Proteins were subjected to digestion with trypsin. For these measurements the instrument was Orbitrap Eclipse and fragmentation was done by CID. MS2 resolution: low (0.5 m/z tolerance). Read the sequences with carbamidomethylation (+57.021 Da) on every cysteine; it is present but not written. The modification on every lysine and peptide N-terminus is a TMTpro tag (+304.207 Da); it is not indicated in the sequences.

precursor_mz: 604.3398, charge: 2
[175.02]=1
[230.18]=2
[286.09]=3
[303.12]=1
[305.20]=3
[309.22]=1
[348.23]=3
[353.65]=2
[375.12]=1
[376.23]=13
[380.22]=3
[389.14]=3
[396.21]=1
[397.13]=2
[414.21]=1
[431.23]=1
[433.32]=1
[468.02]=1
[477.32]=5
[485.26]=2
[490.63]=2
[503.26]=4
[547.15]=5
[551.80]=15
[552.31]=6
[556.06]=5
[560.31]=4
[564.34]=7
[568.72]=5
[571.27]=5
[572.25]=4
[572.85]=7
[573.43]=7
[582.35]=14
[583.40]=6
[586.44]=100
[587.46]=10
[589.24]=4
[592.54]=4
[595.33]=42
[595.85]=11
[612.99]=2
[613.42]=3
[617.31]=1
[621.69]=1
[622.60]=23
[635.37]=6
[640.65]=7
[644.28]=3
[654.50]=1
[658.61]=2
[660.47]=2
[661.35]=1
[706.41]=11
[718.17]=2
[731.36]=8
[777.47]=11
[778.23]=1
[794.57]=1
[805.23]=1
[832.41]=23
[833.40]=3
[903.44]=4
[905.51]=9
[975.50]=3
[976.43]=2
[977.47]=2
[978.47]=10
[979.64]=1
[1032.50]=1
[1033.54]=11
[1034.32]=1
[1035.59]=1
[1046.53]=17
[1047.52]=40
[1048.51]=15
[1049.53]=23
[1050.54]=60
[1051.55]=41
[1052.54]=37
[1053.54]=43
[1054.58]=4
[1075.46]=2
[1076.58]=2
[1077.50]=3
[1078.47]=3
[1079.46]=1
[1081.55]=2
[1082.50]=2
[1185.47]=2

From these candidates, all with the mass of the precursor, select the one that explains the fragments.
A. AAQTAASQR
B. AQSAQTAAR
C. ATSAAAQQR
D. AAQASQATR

ATSAAAQQR, choice C. Compare the matched b and y ions: 6 for A, 6 for B, 15 for C and 4 for D.

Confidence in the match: 99%
Fragment ions: y2-NH3 (286.09); a1 (348.23); b1 (376.23); y3 (431.23); b2 (477.32); y4-NH3 (485.26); b3 (564.34); y5 (573.43); prec-H2O²⁺ (595.33); b4 (635.37); y6 (644.28); b5 (706.41); y7 (731.36); b6 (777.47); y8 (832.41); y8 M+1 (833.40); b7 (905.51); b8 (1033.54)